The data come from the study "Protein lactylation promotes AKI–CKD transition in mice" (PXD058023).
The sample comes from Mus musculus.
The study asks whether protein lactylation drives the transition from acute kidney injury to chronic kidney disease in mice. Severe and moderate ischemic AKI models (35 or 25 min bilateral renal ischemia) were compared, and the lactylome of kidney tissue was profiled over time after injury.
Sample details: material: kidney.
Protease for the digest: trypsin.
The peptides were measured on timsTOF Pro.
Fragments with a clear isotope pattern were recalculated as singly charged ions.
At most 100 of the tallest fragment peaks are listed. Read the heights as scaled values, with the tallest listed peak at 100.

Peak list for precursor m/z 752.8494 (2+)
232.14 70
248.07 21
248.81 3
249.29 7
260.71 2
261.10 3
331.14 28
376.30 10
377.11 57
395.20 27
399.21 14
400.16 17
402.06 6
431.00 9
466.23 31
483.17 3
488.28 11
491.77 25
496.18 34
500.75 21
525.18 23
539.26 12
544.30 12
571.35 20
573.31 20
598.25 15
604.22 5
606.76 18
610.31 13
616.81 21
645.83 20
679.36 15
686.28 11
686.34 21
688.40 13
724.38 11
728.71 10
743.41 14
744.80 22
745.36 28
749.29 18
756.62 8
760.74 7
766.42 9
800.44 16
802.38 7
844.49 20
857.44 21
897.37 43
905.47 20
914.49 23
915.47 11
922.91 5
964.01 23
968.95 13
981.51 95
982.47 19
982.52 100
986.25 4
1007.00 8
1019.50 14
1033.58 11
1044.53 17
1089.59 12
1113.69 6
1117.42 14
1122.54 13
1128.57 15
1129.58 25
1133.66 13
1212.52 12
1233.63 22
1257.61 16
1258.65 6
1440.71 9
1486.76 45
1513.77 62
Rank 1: SC[+57.0215]EFPQFK[+86.0368]YGR (0.90)
Elemental formula: C68H97N17O20S | Theoretical neutral mass: 1503.6816 Da | Mass error: +1.7 ppm | Neutral mass: 1503.684 Da
Peak identities:
* 232.14 = y2
* 395.20 = y3
* 981.51 = y7
* 1128.57 = y8
* 1257.61 = y9
* 248.07 = b2
* 377.11 = b3
* 749.29 = b6
* 982.52 = y7 isotope